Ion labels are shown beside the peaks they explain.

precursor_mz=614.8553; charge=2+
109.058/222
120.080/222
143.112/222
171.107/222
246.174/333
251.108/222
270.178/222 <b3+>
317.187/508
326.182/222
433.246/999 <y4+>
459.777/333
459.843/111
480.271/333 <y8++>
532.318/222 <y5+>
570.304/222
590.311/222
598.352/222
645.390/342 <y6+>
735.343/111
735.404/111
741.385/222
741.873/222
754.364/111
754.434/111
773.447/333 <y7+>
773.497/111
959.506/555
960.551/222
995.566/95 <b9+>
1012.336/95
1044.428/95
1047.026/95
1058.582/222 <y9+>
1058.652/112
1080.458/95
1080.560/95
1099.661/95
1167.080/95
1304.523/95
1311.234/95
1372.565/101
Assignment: GIVWQLVAQSK
P(correct): 99%
Alternative assignments: none close
Elemental formula: C57H93N15O15
Mass error: -1.2 ppm
Bond coverage: 7 of 10
Stretches of unproven order: G1-I2, A8-Q9, S10-K11

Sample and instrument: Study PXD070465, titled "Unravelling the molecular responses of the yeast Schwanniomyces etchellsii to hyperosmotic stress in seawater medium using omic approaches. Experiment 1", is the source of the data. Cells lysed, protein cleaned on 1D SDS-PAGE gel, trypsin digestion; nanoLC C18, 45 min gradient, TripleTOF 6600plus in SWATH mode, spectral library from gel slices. Experimental condition: organism: Schwanniomyces etchellsii; strain: CECT 11406; material: yeast cells. The peptides come from proteins digested with trypsin. Mass spectrometer used: TripleTOF 6600+.